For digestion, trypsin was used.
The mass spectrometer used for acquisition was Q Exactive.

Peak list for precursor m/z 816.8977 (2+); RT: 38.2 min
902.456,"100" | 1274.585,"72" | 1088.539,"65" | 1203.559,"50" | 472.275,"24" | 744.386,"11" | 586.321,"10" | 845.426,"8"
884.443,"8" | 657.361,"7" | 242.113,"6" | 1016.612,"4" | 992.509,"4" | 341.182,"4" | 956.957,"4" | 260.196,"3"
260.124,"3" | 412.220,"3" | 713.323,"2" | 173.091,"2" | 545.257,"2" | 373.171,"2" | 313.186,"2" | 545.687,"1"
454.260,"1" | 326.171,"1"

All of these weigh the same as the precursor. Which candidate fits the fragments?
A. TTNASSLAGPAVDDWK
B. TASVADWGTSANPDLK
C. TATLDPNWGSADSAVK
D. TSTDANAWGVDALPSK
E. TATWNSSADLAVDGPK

The answer is B. Matched b and y ions stand at 0 for A, 13 for B, 1 for C, 0 for D and 2 for E.

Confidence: 99%
Marked peaks: 902.456: y9 | 1274.585: y12 | 1088.539: y10 | 1203.559: y11 | 472.275: y4 | 744.386: y7 | 586.321: y5 | 845.426: y8 | 884.443: y9-H2O | 657.361: y6 | 242.113: b3-H2O | 341.182: b4-H2O | 260.196: y2 | 260.124: b3 | 412.220: b5-H2O | 713.323: b7-H2O | 173.091: b2 | 545.257: b6 | 373.171: int. SVAD | 454.260: y4-H2O | 326.171: int. PDL